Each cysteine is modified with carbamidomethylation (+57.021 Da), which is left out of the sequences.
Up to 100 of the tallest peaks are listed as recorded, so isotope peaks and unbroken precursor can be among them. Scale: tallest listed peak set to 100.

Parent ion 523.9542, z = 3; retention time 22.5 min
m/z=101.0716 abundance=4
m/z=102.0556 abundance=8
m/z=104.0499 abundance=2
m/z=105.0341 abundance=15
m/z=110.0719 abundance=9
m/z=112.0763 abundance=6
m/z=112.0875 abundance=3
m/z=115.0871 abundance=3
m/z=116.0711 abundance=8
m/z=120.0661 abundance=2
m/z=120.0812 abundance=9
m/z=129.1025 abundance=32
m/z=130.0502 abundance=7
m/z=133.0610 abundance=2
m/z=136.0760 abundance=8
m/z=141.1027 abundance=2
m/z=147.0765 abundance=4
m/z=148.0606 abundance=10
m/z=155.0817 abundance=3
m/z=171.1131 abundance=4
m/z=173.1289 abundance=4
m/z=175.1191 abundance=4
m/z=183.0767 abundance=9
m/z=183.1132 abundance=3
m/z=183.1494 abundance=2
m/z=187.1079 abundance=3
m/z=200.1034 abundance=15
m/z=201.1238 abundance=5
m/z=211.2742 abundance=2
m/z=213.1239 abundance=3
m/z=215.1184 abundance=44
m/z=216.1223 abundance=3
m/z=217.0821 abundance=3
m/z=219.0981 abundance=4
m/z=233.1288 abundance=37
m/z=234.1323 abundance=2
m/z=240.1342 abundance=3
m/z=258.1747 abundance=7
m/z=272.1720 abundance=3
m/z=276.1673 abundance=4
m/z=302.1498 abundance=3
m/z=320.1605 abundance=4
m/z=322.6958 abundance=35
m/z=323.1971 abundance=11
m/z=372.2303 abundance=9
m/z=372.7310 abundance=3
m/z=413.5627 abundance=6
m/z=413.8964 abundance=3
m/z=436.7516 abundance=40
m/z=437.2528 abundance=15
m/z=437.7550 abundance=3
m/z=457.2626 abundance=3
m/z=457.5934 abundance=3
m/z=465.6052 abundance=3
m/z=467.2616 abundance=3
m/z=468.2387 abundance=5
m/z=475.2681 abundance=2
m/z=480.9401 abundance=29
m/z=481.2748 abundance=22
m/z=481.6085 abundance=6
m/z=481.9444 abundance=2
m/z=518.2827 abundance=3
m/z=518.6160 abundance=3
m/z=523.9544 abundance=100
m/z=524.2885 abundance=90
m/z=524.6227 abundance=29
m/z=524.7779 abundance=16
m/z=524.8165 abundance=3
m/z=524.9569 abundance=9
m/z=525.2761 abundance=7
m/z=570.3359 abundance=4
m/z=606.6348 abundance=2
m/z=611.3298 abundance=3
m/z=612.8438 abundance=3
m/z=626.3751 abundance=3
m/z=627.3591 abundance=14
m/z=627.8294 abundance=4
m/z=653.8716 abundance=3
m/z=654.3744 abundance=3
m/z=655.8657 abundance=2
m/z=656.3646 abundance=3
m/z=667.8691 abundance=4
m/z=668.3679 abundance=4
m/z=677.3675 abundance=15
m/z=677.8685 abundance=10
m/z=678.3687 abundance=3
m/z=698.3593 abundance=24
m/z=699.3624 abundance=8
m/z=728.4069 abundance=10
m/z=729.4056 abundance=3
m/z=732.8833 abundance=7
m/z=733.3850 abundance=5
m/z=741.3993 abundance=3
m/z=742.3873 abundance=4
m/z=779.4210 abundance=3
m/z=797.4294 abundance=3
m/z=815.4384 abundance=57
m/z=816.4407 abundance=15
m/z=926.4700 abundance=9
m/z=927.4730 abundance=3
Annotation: y(1) at 148.06; y(2) at 219.10; y(5)++ at 322.70; y(7)++ at 436.75; b(2) at 200.10; b(6) at 698.36; b(8) at 926.47; y(1)-H2O at 130.05; y(5)-H2O at 626.38; y(5)-NH3 at 627.36; y(6)-H2O at 741.40; y(6)-NH3 at 742.39; y(10)-NH3++ at 627.83; y(11)-NH3++ at 677.37; b(2)-NH3 at 183.08; b(10)-NH3++ at 611.33; b(11)-NH3++ at 667.87; prec-NH3+++ at 518.28; prec+++ at 523.95; Q immonium at 101.07; E immonium at 102.06; R-NH3 immonium at 112.09; y(5)++ isotope at 323.20; y(7)++ isotope at 437.25; y(7)++ 2nd isotope at 437.76; prec-NH3+++ isotope at 518.62; prec+++ isotope at 524.29; prec+++ 2nd isotope at 524.62; prec+++ 3rd isotope at 524.96; b(11)-NH3++ isotope at 668.37; y(11)-NH3++ isotope at 677.87; y(11)-NH3++ 2nd isotope at 678.37; b(6) isotope at 699.36; b(8) isotope at 927.47
Peptide candidates:
  AQVRQDIDRRIAE (high)
Molecular formula: C64H112N24O22 | Error: +1.6 ppm | Cleavages seen: 5 of 12 | Neutral mass: 1568.841 Da | Specificity: one end was not made by the enzyme

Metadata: Species sampled: Macrostomum lignano. Conditions of this sample: strain: DV1; material: tail tissue; extract: deglycosylated. Proteins were proteolysed with Lys-N. Run on Q Exactive, fragmented with HCD.